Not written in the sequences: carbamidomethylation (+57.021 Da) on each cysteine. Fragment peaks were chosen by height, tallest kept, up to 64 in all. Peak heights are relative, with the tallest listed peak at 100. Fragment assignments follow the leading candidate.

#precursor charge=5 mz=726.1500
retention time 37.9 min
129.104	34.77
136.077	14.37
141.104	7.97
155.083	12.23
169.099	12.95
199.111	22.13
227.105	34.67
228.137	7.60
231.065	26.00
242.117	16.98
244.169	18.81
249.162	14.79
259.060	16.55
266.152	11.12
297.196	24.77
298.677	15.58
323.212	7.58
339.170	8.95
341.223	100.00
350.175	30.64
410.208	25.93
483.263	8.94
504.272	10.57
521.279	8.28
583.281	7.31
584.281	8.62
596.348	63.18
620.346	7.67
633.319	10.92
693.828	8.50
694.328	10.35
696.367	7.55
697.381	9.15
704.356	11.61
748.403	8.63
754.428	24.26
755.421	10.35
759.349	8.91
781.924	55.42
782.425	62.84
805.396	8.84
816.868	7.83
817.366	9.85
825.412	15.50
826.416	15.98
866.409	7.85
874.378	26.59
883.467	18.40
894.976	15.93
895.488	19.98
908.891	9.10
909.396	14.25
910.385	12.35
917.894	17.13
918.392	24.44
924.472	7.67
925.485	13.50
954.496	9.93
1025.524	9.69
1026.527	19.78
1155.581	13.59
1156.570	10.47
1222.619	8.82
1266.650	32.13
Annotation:
244.169	y2
341.223	y3
596.348	y6
298.677	y6(2+)
883.467	y9
954.496	y10
1266.650	y13
781.924	y16(2+)
894.976	y18(2+)
129.104	y1-H2O
323.212	y3-H2O
266.152	internal-PPA
297.196	internal-PAK
483.263	internal-PGTVQ
521.279	internal-PPAPGT
620.346	internal-PEPAKP
782.425	y16(2+) iso1
Rank 1: [+42.0106]-SGPPAPGTVQVSVNGMDDSPEPAKPSQAEGTPGTPPK
Probability: 90%
Modified residues: acetylation on the N-terminus
Calculated monoisotopic mass: 3625.7206 Da
Error: -1.9 ppm
Share of listed intensity explained: 43%
Measured neutral mass: 3625.714 Da
Order not shown by the fragments: S1-S19, P20-E21, P22-K24, P25-Q27, E29-T31, P32-T34, P36-K37

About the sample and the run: Species of origin: Homo sapiens. Fragmentation = HCD.